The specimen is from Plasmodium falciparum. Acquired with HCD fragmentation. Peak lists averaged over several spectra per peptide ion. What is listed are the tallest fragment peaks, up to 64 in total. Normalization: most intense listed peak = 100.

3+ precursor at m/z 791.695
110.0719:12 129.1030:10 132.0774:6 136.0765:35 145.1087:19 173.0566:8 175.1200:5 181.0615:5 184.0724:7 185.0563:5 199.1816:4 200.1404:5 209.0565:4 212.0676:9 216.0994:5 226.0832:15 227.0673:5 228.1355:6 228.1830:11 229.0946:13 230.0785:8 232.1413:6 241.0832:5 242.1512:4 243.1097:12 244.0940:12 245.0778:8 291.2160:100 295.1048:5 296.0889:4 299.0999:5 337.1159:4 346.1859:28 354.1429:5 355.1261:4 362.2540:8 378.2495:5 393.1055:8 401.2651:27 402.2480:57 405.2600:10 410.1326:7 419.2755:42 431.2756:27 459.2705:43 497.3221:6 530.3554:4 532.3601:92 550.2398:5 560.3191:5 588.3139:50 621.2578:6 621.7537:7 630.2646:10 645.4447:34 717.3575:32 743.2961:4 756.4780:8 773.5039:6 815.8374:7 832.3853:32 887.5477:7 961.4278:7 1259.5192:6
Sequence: [iTRAQ4plex]-SNIEEDES[Phospho]NDENQIIQK[iTRAQ4plex]
Confidence in the match: 99%
Other candidates: none close
Mods: an iTRAQ 4-plex tag on the N-terminus, phosphorylation on S8 and an iTRAQ 4-plex tag on K17 | Backbone bonds with an ion: 13 of 16
Annotation: y1 = 291.2160 | y2 = 419.2755 | y3 = 532.3601 | y4 = 645.4447 | y5 = 773.5039 | y6 = 887.5477 | b1 = 232.1413 | b2 = 346.1859 | b3 = 459.2705 | b4 = 588.3139 | b5 = 717.3575 | b6 = 832.3853 | b7 = 961.4278 | y2-H2O = 401.2651 | y2-NH3 = 402.2480 | y5-NH3 = 756.4780 | b10-H3PO4 = 1259.5192 | a3 = 431.2756 | a4 = 560.3191 | internal NI-CO = 200.1404 | internal EN-CO = 216.0994 | internal EN-H2O = 226.0832 | internal ED-H2O = 227.0673 | internal NI = 228.1355 | internal ND = 230.0785 | internal QI = 242.1512 | internal NQ = 243.1097 | internal EN = 244.0940 | internal ED = 245.0778 | tag ion = 145.1087